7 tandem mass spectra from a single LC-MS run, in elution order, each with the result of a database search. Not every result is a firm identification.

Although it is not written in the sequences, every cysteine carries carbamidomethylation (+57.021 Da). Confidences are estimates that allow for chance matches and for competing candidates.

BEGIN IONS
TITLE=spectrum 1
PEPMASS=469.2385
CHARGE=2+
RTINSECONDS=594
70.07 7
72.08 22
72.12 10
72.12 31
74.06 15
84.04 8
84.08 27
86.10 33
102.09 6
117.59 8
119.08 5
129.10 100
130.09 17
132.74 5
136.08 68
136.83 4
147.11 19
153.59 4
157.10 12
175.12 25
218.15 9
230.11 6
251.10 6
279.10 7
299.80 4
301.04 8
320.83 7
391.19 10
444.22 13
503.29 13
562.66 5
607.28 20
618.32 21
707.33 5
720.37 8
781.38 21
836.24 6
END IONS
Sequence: GVYDEAKR (0.70)
Ions assigned:
* 72.08 = immonium V
* 84.04 = immonium E-H2O
* 84.08 = immonium K-NH3
* 129.10 = a2
* 136.08 = immonium Y
* 157.10 = b2
* 175.12 = y1
* 251.10 = int YD-CO
* 279.10 = int YD
* 391.19 = y6 2+
* 503.29 = y4
* 618.32 = y5
* 781.38 = y6

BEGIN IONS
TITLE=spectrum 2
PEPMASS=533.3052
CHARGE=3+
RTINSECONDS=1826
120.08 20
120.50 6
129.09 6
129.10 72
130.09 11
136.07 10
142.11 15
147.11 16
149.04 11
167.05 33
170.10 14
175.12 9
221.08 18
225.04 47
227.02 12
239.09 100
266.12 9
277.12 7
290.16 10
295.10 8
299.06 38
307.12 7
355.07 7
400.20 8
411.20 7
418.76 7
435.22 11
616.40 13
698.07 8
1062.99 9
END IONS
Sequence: KQHFEQAIVELKK (0.90)
PTMs: none; Protein's organism: Nitrospira moscoviensis
Ions assigned:
* 120.08 = b2-H2O 2+
* 129.10 = y1-H2O
* 130.09 = y1-NH3
* 147.11 = y1
* 435.22 = b7 2+
* 616.40 = y5

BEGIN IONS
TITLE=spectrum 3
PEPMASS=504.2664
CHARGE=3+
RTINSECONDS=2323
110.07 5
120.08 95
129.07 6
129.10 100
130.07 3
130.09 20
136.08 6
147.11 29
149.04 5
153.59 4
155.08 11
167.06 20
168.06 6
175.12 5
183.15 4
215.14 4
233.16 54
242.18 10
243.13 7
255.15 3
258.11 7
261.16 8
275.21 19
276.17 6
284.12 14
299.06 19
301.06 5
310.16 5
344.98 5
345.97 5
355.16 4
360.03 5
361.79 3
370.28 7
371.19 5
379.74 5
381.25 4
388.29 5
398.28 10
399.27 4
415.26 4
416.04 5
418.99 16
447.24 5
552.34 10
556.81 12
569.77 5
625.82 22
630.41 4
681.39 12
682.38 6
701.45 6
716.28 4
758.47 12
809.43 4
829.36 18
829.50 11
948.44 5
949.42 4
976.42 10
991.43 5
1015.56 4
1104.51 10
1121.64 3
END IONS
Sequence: FILEDREGEFKK (0.80)
Ions assigned:
* 120.08 = immonium F
* 129.10 = y1-H2O
* 130.09 = y1-NH3
* 147.11 = y1
* 233.16 = a2
* 261.16 = b2
* 275.21 = y2
* 625.82 = y10 2+
Looks chimeric with: KIGVPGEAGAELLKK (3+, m/z 503.97): b2 242.18, y3 388.29, b4 398.28, b6 552.34, y5 630.41, b7 681.39, y6 701.45, y8 829.50

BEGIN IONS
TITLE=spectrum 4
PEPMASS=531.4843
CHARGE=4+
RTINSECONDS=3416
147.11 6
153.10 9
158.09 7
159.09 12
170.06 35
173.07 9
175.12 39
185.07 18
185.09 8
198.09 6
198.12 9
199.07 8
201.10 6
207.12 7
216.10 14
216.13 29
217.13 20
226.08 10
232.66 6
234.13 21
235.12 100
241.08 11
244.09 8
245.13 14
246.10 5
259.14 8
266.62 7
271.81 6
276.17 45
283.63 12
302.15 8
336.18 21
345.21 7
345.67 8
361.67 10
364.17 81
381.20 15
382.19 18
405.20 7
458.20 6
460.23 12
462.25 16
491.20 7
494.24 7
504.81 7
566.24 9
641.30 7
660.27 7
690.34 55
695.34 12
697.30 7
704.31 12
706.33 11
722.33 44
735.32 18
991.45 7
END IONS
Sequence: unknown

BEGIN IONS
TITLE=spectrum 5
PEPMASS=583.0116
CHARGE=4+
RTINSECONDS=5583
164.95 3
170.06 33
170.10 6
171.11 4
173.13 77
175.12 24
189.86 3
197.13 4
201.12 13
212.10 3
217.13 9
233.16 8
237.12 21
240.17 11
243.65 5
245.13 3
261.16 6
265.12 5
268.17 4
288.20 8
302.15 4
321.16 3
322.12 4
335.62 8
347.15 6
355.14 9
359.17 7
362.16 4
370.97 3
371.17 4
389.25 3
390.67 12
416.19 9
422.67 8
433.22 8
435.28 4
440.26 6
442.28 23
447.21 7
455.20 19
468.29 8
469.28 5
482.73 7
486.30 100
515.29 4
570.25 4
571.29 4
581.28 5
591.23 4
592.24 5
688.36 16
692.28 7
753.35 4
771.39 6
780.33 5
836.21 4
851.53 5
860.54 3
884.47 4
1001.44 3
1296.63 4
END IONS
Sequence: no reliable match

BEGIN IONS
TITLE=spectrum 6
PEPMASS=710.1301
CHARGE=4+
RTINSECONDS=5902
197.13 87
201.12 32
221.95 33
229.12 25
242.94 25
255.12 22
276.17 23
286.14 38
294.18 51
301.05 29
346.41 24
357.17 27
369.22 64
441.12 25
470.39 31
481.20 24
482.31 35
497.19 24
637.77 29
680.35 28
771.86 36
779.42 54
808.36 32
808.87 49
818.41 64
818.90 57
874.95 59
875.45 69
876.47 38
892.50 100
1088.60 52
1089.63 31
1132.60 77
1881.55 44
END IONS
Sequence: unassigned

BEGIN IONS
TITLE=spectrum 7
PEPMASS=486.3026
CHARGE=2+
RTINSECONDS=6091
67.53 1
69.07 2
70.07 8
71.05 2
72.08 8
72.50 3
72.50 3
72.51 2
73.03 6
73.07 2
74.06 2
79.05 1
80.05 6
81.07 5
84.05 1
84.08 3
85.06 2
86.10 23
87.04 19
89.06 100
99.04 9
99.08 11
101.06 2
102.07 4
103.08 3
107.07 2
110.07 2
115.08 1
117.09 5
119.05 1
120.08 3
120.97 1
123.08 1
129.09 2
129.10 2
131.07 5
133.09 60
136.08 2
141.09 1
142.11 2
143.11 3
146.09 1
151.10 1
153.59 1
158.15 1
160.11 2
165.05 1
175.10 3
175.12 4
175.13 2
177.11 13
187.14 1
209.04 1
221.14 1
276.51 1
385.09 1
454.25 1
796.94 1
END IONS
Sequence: no peptide assigned

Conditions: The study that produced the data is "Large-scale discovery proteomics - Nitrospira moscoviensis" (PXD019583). Taxonomy: Nitrospira moscoviensis. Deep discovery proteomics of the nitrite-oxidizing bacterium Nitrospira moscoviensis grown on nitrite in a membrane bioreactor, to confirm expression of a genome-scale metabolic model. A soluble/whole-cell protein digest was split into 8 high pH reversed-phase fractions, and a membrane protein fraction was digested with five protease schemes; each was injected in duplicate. Experimental condition: run type: fraction series; strain: M-1; genome: NZ_CP011801.1; material: cells; medium: NOB mineral salts medium with nitrite; setting: membrane bioreactor, steady state; extract: soluble protein fraction, high pH reversed-phase fractionated; fraction: high pH fraction 8. The peptides come from proteins digested with trypsin. Mass spectrometer used: Q Exactive.